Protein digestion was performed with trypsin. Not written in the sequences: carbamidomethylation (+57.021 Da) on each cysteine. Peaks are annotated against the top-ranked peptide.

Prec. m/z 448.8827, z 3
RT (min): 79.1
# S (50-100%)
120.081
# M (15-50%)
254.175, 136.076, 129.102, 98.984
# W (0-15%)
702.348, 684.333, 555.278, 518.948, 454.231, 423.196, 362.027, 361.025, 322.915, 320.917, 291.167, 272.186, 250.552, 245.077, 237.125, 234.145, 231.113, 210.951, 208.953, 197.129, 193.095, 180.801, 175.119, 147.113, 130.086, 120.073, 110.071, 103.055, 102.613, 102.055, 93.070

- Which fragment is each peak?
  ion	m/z
y1 +K	147.113
y2 +S	234.145
y3 +G	291.167
y4 +Y	454.231
y5 +T	555.278
y6 +F	702.348
b2 +ED	245.077
y1-H2O	129.102
y1-NH3	130.086
y6-H2O	684.333
a1	102.055
Imm-F	120.081
Imm-Y	136.076

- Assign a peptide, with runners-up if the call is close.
  EDELGVFTYGSK
Estimated confidence: almost certain

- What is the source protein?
  Hydantoinase B/oxoprolinase family protein (HG562_03450, A0AAE7TSL7, Helicobacter pylori), residues 734 to 745; number of other genes with the same peptide: 31.

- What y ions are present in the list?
  y1, y2, y3, y4, y5 and y6.

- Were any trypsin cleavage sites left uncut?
  Missed cleavages: none.